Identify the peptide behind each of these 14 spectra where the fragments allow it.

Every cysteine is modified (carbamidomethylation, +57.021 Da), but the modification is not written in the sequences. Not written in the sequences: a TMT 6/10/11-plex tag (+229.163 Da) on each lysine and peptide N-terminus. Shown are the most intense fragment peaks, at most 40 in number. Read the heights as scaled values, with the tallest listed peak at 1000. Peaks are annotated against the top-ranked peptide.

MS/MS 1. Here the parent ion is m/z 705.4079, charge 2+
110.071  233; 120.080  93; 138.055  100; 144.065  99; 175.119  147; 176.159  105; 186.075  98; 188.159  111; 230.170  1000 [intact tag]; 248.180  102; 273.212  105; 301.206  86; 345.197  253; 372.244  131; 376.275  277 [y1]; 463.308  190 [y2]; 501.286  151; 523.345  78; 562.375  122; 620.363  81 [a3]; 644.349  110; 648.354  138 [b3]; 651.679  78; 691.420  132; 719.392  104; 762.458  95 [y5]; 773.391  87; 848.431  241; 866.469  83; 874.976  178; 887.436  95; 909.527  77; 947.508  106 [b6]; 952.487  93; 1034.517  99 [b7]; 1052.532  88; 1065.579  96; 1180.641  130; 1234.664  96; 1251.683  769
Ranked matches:
1) W[+31.9898]SIVAESK - 0.25
2) APYSPTTSK - 0.05

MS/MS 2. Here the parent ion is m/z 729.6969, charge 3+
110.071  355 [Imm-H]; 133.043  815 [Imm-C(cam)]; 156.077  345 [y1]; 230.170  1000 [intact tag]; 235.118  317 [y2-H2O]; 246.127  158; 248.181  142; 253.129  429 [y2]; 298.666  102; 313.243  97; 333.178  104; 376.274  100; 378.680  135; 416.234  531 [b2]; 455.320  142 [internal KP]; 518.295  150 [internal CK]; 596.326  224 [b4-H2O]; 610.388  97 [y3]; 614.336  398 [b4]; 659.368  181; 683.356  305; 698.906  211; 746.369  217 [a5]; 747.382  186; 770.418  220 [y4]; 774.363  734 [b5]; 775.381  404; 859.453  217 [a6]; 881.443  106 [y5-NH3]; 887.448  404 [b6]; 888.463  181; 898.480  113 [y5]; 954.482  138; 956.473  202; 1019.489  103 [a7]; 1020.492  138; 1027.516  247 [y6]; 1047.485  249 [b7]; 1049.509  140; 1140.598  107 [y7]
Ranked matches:
1) GEPTCLCIEQCKPH - 0.99
Protein's organism: Homo sapiens; Order not shown by the fragments: G1-E2, P3-T4

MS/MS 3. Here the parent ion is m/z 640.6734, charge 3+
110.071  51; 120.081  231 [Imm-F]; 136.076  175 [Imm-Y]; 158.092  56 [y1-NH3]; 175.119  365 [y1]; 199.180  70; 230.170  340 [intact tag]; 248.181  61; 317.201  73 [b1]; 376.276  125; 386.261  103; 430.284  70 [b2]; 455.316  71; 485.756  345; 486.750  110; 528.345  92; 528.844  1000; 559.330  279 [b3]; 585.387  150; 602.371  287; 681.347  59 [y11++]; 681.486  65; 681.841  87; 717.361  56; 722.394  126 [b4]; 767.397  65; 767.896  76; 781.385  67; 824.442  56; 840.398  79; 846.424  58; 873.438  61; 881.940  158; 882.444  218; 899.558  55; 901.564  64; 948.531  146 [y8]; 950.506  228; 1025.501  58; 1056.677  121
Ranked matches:
1) SLEYLDLSFNQIAR + a sodium ion in place of a proton (+21.982 Da) (site open) - 0.40

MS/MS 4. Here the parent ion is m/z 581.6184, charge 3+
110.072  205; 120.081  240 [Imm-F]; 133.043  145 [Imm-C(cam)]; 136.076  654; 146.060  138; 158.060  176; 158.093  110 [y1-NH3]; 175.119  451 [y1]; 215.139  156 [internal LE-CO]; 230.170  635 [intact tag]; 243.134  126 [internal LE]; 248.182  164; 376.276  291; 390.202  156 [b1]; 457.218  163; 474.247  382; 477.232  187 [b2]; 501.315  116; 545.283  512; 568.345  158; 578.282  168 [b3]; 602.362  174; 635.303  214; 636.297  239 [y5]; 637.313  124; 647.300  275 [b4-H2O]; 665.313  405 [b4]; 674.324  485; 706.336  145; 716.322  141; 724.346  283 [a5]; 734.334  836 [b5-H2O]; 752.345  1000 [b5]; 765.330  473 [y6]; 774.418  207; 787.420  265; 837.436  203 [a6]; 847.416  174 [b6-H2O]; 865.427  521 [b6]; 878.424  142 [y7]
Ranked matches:
1) CSTSSLLEACT[-18.0106]FR - 0.80

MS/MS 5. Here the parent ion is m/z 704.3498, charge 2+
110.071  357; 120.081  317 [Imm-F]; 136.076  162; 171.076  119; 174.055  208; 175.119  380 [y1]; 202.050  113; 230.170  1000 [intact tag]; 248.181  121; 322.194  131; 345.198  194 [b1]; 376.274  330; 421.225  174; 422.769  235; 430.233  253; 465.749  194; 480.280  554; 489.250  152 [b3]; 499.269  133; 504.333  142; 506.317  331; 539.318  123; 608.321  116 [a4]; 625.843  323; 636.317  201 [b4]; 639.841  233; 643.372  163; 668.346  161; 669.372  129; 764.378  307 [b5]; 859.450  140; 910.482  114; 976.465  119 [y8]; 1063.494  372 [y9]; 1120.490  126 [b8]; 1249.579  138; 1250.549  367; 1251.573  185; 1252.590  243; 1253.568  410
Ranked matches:
1) DSGFQMN[-17.0265]QLR - 0.40
2) DSGFQMNQ[-17.0265]LR - 0.30

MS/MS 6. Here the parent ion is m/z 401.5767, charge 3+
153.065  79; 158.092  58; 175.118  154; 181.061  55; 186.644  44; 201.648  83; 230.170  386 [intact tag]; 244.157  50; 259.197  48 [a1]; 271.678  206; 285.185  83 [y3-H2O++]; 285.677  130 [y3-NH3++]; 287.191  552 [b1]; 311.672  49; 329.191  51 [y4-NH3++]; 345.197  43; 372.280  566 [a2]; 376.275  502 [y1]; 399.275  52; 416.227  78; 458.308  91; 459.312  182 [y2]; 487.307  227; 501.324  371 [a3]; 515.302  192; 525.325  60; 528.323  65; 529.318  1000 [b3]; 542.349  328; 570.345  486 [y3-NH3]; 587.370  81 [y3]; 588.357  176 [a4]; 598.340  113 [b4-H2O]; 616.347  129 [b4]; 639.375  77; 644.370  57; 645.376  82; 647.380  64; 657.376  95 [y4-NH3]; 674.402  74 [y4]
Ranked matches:
1) GLESQT[-18.0106]K - 0.90
Order not shown by the fragments: L2-E3

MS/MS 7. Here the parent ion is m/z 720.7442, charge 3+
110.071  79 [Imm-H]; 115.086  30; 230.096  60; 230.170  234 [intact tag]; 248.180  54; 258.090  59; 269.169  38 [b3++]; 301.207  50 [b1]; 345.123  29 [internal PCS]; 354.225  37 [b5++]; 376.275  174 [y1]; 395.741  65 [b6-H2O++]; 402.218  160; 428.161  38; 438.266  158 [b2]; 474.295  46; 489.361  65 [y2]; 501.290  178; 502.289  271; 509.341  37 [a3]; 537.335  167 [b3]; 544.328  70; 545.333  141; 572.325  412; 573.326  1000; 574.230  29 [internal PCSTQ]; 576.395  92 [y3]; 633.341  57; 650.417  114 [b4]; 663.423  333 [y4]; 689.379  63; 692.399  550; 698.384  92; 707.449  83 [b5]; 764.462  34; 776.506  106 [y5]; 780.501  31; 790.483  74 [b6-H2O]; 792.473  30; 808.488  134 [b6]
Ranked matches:
1) AHVIGTPCSTQISSLK with an M+3 precursor - 0.99
Protein's organism: Homo sapiens; Order not shown by the fragments: P7-Q11

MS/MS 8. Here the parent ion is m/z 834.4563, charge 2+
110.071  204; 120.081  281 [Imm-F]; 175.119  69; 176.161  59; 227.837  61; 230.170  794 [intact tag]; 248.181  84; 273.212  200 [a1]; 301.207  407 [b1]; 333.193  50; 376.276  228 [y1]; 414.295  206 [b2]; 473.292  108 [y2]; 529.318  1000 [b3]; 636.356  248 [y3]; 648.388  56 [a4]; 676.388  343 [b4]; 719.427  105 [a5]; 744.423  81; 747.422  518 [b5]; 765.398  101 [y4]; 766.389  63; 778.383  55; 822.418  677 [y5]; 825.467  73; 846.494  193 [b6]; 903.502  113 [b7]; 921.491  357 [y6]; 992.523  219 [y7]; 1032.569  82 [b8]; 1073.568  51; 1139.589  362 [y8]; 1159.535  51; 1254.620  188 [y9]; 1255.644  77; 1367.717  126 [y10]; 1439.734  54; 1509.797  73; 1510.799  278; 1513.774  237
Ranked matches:
1) ALDFAVGEYN[-17.0265]K - 0.75

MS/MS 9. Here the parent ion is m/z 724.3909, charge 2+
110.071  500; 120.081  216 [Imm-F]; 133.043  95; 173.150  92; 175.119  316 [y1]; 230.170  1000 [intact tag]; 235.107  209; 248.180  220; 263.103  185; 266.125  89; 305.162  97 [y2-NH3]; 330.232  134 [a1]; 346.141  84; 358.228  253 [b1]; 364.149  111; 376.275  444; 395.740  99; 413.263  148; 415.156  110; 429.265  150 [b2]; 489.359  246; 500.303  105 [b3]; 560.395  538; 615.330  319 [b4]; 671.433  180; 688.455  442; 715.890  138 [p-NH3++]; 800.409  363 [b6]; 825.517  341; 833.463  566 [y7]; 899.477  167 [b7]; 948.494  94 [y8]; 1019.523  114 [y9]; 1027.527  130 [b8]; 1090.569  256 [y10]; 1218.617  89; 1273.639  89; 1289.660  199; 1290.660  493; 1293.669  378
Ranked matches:
1) QAADGQVQVFR - 0.90
Protein's organism: Homo sapiens; Order not shown by the fragments: G5-Q6, V9-F10

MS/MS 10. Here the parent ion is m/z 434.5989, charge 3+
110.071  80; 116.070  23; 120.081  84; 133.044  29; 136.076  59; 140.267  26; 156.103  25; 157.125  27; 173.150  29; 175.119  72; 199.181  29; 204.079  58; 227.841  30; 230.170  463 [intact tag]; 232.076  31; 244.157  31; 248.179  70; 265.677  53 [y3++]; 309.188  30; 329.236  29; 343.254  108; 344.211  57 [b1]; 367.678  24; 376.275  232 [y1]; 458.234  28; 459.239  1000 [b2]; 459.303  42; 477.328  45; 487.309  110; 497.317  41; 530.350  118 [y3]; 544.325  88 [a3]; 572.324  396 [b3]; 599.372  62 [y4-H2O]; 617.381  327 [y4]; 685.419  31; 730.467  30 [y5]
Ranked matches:
1) NDLISAT[-18.0106]K - 0.70
2) NDLIS[-18.0106]ATK - 0.15

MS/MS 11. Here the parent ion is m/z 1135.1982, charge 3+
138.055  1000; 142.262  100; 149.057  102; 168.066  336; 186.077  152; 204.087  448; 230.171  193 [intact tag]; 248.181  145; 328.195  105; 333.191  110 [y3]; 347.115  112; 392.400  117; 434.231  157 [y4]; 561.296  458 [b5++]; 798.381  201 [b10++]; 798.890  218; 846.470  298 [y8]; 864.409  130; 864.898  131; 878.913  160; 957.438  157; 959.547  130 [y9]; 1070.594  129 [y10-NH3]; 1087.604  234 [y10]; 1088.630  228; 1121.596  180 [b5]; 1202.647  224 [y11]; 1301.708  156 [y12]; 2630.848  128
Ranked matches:
1) KMQCDQSSGDCWCVDQLGLELTGTR with an M+1 precursor - 0.80
2) KMQCDQ[+0.9840]SSGDCWCVDQLGLELTGTR - 0.10
Protein's organism: Homo sapiens

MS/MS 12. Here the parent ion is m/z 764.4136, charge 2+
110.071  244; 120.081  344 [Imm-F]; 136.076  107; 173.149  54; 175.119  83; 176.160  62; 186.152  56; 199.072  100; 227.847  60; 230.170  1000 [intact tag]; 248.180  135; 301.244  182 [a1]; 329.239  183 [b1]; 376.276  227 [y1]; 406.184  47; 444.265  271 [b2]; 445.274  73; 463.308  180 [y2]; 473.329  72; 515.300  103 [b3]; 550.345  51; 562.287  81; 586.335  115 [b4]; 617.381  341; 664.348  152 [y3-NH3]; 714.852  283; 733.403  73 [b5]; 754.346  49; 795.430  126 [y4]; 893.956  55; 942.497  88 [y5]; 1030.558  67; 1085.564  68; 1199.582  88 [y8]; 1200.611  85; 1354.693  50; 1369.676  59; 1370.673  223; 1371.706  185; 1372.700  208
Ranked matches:
1) VDAAFNW[+31.9898]SK - 0.90
Protein's organism: Homo sapiens; Order not shown by the fragments: N6-W7

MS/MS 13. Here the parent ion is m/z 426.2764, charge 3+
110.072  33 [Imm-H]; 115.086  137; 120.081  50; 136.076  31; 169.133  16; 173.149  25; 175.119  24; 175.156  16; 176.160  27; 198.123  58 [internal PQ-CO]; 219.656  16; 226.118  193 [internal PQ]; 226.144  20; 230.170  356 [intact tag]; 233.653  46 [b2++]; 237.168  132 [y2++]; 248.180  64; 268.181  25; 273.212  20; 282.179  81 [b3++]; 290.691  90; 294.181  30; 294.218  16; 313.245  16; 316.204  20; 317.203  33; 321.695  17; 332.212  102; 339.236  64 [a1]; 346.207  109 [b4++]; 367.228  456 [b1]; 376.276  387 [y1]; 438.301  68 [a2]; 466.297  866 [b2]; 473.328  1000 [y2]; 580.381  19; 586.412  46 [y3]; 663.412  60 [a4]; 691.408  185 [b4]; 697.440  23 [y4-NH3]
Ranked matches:
1) HVPQIPK - 0.99
Protein's organism: Homo sapiens; Order not shown by the fragments: none

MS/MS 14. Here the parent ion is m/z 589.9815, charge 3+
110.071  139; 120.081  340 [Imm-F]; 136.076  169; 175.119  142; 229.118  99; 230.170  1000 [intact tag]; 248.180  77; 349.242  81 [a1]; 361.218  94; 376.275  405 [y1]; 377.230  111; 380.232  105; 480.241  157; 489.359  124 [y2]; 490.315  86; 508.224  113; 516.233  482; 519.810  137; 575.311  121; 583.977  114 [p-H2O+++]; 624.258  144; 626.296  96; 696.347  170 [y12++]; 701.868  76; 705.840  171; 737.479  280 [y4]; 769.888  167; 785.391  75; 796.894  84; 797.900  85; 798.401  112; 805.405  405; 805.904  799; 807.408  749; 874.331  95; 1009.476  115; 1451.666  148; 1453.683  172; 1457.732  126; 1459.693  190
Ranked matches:
1) FSGSGAGTDFTLK, carrying a sodium ion in place of a proton (+21.982 Da) at an undetermined site - 0.40

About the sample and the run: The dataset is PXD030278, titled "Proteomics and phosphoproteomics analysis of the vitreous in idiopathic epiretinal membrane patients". Organism of origin: Homo sapiens. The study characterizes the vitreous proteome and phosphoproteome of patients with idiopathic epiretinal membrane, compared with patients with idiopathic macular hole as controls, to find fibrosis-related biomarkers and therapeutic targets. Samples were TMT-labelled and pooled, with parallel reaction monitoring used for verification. The sample: material: vitreous humor. Digest: trypsin. The instrument in this experiment was Orbitrap Exploris 480; ions were fragmented by HCD.